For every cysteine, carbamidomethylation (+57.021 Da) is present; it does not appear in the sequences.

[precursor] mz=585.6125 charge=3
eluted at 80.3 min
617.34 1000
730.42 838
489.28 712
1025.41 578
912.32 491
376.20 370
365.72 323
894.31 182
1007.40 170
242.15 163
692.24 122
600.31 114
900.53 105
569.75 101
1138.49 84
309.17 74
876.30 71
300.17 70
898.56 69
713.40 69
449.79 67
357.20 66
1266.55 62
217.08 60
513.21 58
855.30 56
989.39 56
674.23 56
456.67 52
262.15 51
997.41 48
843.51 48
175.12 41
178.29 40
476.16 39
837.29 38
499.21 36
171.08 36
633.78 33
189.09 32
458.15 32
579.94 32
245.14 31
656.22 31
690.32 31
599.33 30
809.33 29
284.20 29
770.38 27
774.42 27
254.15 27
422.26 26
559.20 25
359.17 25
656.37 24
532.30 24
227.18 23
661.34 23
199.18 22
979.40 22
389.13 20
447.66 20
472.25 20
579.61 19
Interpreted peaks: 175.12 = y1 +R, 262.15 = y2 +S, 376.20 = y3 +N, 489.28 = y4 +I, 245.14 = y4(2+), 617.34 = y5 +Q, 309.17 = y5(2+), 730.42 = y6 +L, 365.72 = y6(2+), 843.51 = y7 +I, 422.26 = y7(2+), 900.53 = y8 +G, 532.30 = y9(2+) +Y, 217.08 = b2 +N(+0.98)T, 389.13 = b4 +DG, 476.16 = b5 +S, 692.24 = b7 +TD, 855.30 = b8 +Y, 912.32 = b9 +G, 1025.41 = b10 +I, 1138.49 = b11 +L, 1266.55 = b12 +Q, 359.17 = y3-NH3, 472.25 = y4-NH3, 599.33 = y5-H2O, 600.31 = y5-NH3, 300.17 = y5-H2O(2+), 713.40 = y6-NH3, 357.20 = y6-NH3(2+), 458.15 = b5-H2O, 559.20 = b6-H2O, 674.23 = b7-H2O, 837.29 = b8-H2O, 894.31 = b9-H2O, 1007.40 = b10-H2O, 189.09 = a2, 997.41 = a10, 579.61 = prec-H2O(3+), 579.94 = prec-NH3(3+), 199.18 = IL-CO internal, 227.18 = IL internal, 242.15 = LQ internal, 284.20 = GIL internal
First choice: N(+0.98)TDGSTDYGILQINSR (0.99)
Modified residues: deamidation on N1; Theoretical neutral mass: 1753.8119 Da; Error: +2.2 ppm; Explained intensity: 88%; From protein: Lysozyme C (LYZ, P00698); Residues: 64-79; Species: Gallus gallus; Observed mass: 1753.816 Da; Stretches of unproven order: N1-T2, D3-G4, T6-D7

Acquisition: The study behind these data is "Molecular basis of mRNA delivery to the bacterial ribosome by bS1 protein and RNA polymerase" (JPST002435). Sampled organism(s): Escherichia coli. Sample conditions: fraction: peptide SEC fraction 11. The protein sample was treated with trypsin for digestion. Fragmentation: HCD; instrument: Orbitrap Fusion Lumos.